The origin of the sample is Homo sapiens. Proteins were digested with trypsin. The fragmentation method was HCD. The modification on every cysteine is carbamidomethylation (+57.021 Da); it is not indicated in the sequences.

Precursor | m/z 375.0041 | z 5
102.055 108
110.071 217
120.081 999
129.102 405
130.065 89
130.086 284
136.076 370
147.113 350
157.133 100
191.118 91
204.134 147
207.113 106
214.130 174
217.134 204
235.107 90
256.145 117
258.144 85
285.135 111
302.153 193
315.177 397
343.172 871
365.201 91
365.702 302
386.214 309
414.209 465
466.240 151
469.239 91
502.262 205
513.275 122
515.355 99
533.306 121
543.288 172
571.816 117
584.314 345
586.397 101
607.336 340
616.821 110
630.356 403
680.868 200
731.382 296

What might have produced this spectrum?
RGEAPFAQRIDPTREK (secure, 99%)

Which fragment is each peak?
Imm-E	102.055
Imm-F	120.081
y1-H2O	129.102
y1-NH3	130.086
y1	147.113
b2	214.130
y2-H2O	258.144
a3	315.177
b3	343.172
a4	386.214
b4	414.209
int QRID	513.275
y4	533.306
y9^2	571.816
y10^2	607.336
y5	630.356
y11^2	680.868

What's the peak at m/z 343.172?
m/z 343.172 is b3: the first 3 residues (RGE), charge 1+.

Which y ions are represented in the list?
y1, y4, y5, y9, y10 and y11.

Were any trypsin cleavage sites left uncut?
Number missed: 3, directly after R1, R9 and R14.